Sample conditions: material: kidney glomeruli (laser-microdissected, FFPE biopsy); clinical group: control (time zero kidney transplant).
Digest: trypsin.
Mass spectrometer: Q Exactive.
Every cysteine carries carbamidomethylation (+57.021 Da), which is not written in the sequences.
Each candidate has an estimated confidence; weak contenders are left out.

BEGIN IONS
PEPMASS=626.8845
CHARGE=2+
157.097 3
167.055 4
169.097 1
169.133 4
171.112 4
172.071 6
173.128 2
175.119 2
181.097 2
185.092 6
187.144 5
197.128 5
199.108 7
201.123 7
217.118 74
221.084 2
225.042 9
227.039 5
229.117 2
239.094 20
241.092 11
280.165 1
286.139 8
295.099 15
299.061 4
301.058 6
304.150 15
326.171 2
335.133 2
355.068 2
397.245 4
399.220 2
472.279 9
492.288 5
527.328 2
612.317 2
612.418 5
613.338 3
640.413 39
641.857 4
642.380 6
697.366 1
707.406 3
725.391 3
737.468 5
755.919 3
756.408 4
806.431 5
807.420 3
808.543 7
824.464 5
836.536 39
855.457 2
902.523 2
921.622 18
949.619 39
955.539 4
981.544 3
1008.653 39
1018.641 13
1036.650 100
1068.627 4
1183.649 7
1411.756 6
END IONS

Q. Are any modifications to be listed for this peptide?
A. Modifications to report: none.

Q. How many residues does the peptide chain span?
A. The peptide is 12 residues long.

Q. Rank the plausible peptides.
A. RLGSLLPVLSPT 0.99

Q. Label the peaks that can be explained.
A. 1036.65 -> b10; 217.12 -> y2; 949.62 -> b9; 640.41 -> b6; 836.54 -> b8; 1008.65 -> a10; 921.62 -> a9; 304.15 -> y3; 1018.64 -> b10-H2O; 286.14 -> y3-H2O; 808.54 -> a8; 199.11 -> y2-H2O; 201.12 -> internal SL; 185.09 -> internal SP; 737.47 -> b7; 612.42 -> a6; 197.13 -> internal PV; 171.11 -> internal LG; 169.13 -> internal PV-CO; 397.25 -> internal PVLS; 157.10 -> internal SP-CO; 399.22 -> y4-H2O; 527.33 -> b5; 173.13 -> internal SL-CO

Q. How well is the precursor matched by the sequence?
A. The calculated value is m/z 626.8848, and the resulting error is -0.5 ppm.